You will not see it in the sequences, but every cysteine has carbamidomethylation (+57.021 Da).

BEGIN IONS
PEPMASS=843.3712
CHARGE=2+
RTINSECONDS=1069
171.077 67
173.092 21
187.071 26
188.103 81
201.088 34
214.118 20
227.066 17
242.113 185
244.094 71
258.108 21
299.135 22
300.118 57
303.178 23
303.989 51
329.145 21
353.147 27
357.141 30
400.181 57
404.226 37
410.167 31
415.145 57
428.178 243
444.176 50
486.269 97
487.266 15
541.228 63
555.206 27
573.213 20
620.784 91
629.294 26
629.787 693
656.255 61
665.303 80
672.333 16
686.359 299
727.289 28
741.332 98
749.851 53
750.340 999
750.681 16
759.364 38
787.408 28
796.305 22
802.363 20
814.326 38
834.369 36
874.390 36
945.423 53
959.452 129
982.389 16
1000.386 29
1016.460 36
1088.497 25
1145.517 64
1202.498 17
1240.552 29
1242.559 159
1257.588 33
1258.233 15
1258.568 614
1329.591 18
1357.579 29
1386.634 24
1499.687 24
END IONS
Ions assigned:
| m/z | ion |
|---|---|
| 486.27 | y4 |
| 672.33 | y6 |
| 759.36 | y7 |
| 874.39 | y8 |
| 945.42 | y9 |
| 1016.46 | y10 |
| 1145.52 | y11 |
| 1242.56 | y12 |
| 1357.58 | y13 |
| 201.09 | b2 |
| 329.15 | b3 |
| 444.18 | b4 |
| 541.23 | b5 |
| 173.09 | a2 |
| 834.37 | prec-H2O^2 |
Possible sequences: {"AEQDPEAADSGEPQNK": "90%"}
Modified residues: none; Molecular formula: C67H104N20O31; Calculated mass: 1684.7176 Da; Explained intensity: 14%; Source protein: Telomeric repeat-binding factor 2-interacting protein 1 (TERF2IP, Q0VCT3); Protein positions: 215-230; Observed mass: 1684.728 Da; Residues the ladder does not order: A1-E2, G11-E12, P13-K16

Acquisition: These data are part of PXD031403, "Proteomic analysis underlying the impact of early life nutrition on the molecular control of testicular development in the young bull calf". The analysed material came from Bos taurus. Cleaved with trypsin. The mass spectrometer used was Q Exactive, with HCD as the fragmentation method.